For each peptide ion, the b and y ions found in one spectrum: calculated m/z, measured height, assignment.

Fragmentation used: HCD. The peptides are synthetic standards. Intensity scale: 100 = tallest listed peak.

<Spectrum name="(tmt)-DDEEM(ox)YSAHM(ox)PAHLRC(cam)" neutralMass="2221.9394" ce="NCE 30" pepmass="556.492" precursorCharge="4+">
<mz_values>179.048 293.150 335.150 345.197 346.497 370.176 377.195 399.187 448.234 450.713 453.541 460.224 502.553 519.242 554.761 585.293 589.267 598.277 630.273 656.330 679.808 718.309 735.789 753.382 865.345 900.418 1028.408</mz_values>
<intensity_values>22 10 9 13 10 5 11 13 20 13 12 43 18 47 52 40 88 96 9 5 100 100 8 69 39 11 4</intensity_values>
<ion>"y(1)" "y(4)++" "y(2)" "b(1)" "y(8)+++" "y(9)+++" "y(6)++" "y(10)+++" "y(3)" "y(7)++" "y(11)+++" "b(2)" "y(12)+++" "y(8)++" "y(9)++" "y(4)" "b(3)" "y(10)++" "b(14)+++" "y(5)" "y(11)++" "b(4)" "b(10)++" "y(6)" "b(5)" "y(7)" "b(6)"</ion>
</Spectrum>

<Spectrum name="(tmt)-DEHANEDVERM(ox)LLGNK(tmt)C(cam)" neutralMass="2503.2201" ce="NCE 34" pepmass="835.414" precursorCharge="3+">
<mz_values>179.048 306.153 341.672 345.197 398.693 463.214 474.240 520.728 536.306 570.262 611.299 634.783 650.349 682.336 707.371 712.834 732.897 790.410 796.379 820.455 925.421 933.539 947.472 1040.448 1139.517 1268.559</mz_values>
<intensity_values>16 16 4 100 16 20 68 80 16 16 52 12 16 28 64 24 16 12 16 28 16 12 4 60 8 16</intensity_values>
<ion>"y(1)" "b(3)++" "b(4)++" "b(1)" "b(5)++" "b(6)++" "b(2)" "b(7)++" "y(2)" "b(8)++" "b(3)" "b(9)++" "y(3)" "b(4)" "y(4)" "b(10)++" "y(10)++" "y(11)++" "b(5)" "y(5)" "b(6)" "y(6)" "y(14)++" "b(7)" "b(8)" "b(9)"</ion>
</Spectrum>

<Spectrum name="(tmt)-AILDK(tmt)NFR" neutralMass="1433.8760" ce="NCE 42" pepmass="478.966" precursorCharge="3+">
<mz_values>175.119 301.207 322.187 397.248 414.291 436.230 500.334 511.303 527.375 557.355 567.845 642.402 793.488 908.515 1134.683</mz_values>
<intensity_values>93 95 20 88 100 14 36 14 34 44 20 87 7 6 7</intensity_values>
<ion>"y(1)" "b(1)" "y(2)" "y(4)++" "b(2)" "y(3)" "b(5)++" "y(6)++" "b(3)" "b(6)++" "y(7)++" "b(4)" "y(4)" "y(5)" "y(7)"</ion>
</Spectrum>

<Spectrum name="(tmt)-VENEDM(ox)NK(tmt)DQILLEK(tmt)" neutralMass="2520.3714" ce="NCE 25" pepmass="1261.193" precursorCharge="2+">
<mz_values>329.239 376.276 458.281 505.318 618.402 701.367 731.486 816.394 853.500 895.953 911.013 952.495 972.629 1009.037 1032.556 1073.559 1087.656 1097.077 1549.757</mz_values>
<intensity_values>11 78 12 39 35 15 27 80 52 12 12 12 100 11 19 31 8 13 55</intensity_values>
<ion>"b(1)" "y(1)" "b(2)" "y(2)" "y(3)" "b(4)" "y(4)" "b(5)" "y(10)++" "b(11)++" "y(11)++" "b(12)++" "y(6)" "b(13)++" "y(13)++" "b(14)++" "y(7)" "y(14)++" "b(9)"</ion>
</Spectrum>

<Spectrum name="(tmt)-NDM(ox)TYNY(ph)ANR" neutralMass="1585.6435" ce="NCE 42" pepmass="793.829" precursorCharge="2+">
<mz_values>175.119 289.162 344.213 360.199 459.240 603.229 606.275 717.272 880.335 981.383</mz_values>
<intensity_values>100 16 37 14 92 11 6 11 61 20</intensity_values>
<ion>"y(1)" "y(2)" "b(1)" "y(3)" "b(2)" "y(4)" "b(3)" "y(5)" "y(6)" "y(7)"</ion>
</Spectrum>

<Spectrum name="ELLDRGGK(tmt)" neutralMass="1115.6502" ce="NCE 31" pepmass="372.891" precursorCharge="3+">
<mz_values>243.134 323.714 356.218 376.276 381.227 433.297 437.769 490.319 494.311</mz_values>
<intensity_values>1 43 1 10 94 4 100 14 8</intensity_values>
<ion>"b(2)" "y(4)++" "b(3)" "y(1)" "y(5)++" "y(2)" "y(6)++" "y(3)" "y(7)++"</ion>
</Spectrum>

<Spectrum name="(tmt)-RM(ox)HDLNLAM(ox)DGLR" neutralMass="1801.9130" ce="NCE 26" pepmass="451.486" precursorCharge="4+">
<mz_values>175.119 288.203 304.147 338.178 339.666 345.224 375.873 393.200 449.742 460.251 506.763 563.305 598.824 607.287 678.324</mz_values>
<intensity_values>4 1 4 10 2 17 2 6 5 22 100 60 24 41 6</intensity_values>
<ion>"y(1)" "y(2)" "y(5)++" "b(6)+++" "y(6)++" "y(3)" "b(7)+++" "b(4)++" "b(5)++" "y(4)" "b(6)++" "b(7)++" "b(8)++" "y(5)" "y(6)"</ion>
</Spectrum>

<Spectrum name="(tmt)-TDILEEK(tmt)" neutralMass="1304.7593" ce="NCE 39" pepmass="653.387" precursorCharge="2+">
<mz_values>331.218 376.276 446.245 505.318 559.329 634.361 672.413 747.445 801.456 860.529 930.498 975.556</mz_values>
<intensity_values>18 36 100 29 33 25 25 28 26 26 13 13</intensity_values>
<ion>"b(1)" "y(1)" "b(2)" "y(2)" "b(3)" "y(3)" "b(4)" "y(4)" "b(5)" "y(5)" "b(6)" "y(6)"</ion>
</Spectrum>

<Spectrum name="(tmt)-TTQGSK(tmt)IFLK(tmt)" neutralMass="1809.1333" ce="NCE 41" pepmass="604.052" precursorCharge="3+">
<mz_values>331.218 376.276 432.266 489.360 531.321 553.889 560.324 587.863 597.405 617.346 625.915 636.428 661.398 689.945 704.378 717.940 740.469 749.512 1061.635 1174.720</mz_values>
<intensity_values>52 100 24 59 68 12 29 44 13 17 38 90 55 21 17 32 52 47 4 3</intensity_values>
<ion>"b(1)" "y(1)" "b(2)" "y(2)" "b(6)++" "y(5)++" "b(3)" "b(7)++" "y(6)++" "b(4)" "y(7)++" "y(3)" "b(8)++" "y(8)++" "b(5)" "b(9)++" "y(9)++" "y(4)" "b(6)" "b(7)"</ion>
</Spectrum>